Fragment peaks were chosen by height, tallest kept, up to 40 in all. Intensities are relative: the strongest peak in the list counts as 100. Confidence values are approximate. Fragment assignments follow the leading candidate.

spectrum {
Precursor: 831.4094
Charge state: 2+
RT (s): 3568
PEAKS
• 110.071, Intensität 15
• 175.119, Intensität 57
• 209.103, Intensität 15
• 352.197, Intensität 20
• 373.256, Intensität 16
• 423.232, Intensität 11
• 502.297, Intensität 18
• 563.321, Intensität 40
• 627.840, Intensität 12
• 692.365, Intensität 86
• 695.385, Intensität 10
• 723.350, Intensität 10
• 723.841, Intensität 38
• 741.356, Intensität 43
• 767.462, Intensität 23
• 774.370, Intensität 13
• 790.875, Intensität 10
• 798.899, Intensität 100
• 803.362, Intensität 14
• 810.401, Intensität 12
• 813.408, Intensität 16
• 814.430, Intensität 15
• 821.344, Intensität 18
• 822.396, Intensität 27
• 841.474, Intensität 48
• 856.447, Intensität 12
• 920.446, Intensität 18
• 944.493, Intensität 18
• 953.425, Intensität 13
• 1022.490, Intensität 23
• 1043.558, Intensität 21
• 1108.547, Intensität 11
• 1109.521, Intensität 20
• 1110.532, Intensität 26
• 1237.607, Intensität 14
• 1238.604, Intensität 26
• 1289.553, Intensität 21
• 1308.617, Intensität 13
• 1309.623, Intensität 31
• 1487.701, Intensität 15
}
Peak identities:
* 175.119 = y1 +R
* 373.256 = y3 +VV
* 502.297 = y4 +E
* 841.474 = y7 +PIE
* 563.321 = y9²⁺ +QR
* 627.840 = y10²⁺ +E
* 692.365 = y11²⁺ +E
* 821.344 = b6
* 1289.553 = b10
* 1487.701 = b12 +VV
* 741.356 = y12-NH3²⁺
* 822.396 = precursor-H2O²⁺
Possible peptides:
1) YDEEQRPIEEVVR (prob. 99%)
Error: -0.9 ppm
Cleavages seen: 7 of 12
Precursor neutral mass: 1660.804 Da

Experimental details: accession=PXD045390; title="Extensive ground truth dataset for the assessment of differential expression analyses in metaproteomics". Cleavage enzyme: trypsin. Instrument and fragmentation method: Orbitrap Exploris 480, HCD.